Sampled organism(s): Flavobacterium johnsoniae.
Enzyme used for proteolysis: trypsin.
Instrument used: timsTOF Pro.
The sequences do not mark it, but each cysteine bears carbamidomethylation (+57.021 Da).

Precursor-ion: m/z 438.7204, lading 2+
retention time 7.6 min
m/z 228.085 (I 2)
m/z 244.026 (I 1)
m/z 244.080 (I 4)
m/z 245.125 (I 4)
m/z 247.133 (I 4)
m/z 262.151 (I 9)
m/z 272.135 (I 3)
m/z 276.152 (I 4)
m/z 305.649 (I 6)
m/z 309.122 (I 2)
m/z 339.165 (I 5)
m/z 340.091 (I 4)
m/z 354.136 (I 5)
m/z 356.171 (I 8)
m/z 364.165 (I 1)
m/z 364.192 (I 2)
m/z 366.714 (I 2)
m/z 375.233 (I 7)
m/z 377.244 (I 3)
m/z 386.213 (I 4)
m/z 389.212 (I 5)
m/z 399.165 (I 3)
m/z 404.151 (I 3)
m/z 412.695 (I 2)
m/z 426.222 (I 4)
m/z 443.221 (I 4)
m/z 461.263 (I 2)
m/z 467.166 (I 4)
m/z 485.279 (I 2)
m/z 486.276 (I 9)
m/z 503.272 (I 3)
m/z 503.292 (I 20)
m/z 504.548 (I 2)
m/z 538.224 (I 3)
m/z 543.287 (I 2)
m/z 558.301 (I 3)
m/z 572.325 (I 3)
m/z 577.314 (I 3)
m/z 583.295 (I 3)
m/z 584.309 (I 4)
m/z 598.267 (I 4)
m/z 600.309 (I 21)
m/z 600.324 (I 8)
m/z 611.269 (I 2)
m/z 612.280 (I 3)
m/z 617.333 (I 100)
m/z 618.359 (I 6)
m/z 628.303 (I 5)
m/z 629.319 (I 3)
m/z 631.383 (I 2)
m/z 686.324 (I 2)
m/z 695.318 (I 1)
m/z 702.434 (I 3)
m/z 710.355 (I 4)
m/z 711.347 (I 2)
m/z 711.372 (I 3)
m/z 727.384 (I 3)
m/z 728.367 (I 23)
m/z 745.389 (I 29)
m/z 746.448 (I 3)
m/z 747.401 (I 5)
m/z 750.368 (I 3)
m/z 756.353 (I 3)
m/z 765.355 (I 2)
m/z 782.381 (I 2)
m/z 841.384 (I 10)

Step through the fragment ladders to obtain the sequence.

The precursor ion (m/z 438.7204, charge 2+) has a neutral mass of 875.426 Da.

y series | from C-terminus | start H2O + H+ (19.018):
y2 262.151: +243.133 = maybe D + K, or R + S; order not shown
y3 375.233: +113.082 = L/I
y4 503.292: +128.059 = Q
y5 617.333: +114.041 = N
y6 745.389: +128.056 = Q
From the last y ion up to MH+: 131.04 = M

Result: MQNQL(243.133 Da), incomplete where a mass is shown. L is written for L/I.

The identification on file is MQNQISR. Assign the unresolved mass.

243.133: SR, 243.133 by calculation
Whole peptide: calculated 875.428 Da, measured 875.426.

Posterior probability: 0.99
Labelled peaks: 262.15 [y(2)] | 375.23 [y(3)] | 503.29 [y(4)] | 617.33 [y(5)] | 745.39 [y(6)] | 245.13 [y(2)-NH3] | 485.28 [y(4)-H2O] | 600.31 [y(5)-NH3] | 727.38 [y(6)-H2O] | 728.37 [y(6)-NH3] | 364.19 [y(6)-H2O^2+] | 598.27 [b(5)-NH3] | 443.22 [internal-NQIS]